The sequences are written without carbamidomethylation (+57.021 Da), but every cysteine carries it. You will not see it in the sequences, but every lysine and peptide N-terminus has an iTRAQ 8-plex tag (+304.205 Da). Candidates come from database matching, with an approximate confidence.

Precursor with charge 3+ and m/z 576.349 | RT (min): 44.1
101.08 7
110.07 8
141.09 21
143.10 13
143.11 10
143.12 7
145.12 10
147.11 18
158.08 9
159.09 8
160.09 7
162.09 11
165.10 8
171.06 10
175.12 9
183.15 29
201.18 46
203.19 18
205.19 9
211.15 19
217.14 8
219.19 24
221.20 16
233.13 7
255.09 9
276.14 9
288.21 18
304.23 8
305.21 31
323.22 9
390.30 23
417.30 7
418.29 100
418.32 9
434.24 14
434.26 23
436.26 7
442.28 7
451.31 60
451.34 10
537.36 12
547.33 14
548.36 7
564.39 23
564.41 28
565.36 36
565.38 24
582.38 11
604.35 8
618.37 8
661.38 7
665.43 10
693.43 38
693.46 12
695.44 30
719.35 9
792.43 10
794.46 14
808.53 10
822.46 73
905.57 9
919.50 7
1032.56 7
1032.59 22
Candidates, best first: {"LFQEPLMLK": 0.99}
Modifications: only the fixed ones; Calculated mass: 1726.0313 Da; Explained intensity: 44%; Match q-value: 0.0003; Protein: Procathepsin L (Ctsl, P06797); Residues: 105-113; Protein's organism: Mus musculus; Observed mass: 1726.025 Da; Order not shown by the fragments: none
Explained peaks: 305.21 whole tag | 390.30 a1 | 418.29 b1 | 451.31 y1 | 537.36 a2 | 564.41 y2 | 565.36 b2 | 665.43 a3 | 693.43 b3 | 695.44 y3 | 808.53 y4 | 822.46 b4 | 905.57 y5 | 919.50 b5 | 1032.59 b6

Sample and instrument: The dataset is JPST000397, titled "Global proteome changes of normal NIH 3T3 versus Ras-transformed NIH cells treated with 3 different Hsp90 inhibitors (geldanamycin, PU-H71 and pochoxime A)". Taxonomy: Mus musculus. Conditions of this sample: material: cultured fibroblast cells; time: 24 h treatment; medium: DMEM with 10% fetal bovine serum; mixed in run: normal NIH-3T3 and Ras-transformed NIH-3T3 cells treated with vehicle (DMSO), geldanamycin, PU-H71 or pochoxime A. The enzyme used for digestion was trypsin. The experiment used TripleTOF 5600 as its mass spectrometer.